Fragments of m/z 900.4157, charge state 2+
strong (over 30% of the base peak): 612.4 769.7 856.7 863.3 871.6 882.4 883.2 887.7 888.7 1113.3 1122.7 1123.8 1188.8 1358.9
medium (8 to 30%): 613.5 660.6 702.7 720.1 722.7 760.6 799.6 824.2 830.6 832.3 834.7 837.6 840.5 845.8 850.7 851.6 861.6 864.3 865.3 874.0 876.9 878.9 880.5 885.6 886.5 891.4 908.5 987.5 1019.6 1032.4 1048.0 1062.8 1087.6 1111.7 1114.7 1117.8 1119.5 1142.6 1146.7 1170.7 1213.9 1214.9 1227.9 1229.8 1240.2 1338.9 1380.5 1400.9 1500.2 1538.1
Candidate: no confident match

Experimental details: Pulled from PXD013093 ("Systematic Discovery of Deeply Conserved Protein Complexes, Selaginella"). Origin (species): Selaginella moellendorffii. The sample: run type: fraction series; material: green tissue; extract: native protein extract, size exclusion chromatography; fraction: SEC fraction 03. enzyme=trypsin. Acquired on Orbitrap Fusion Lumos. Expect fragment mass errors of up to 0.5 m/z.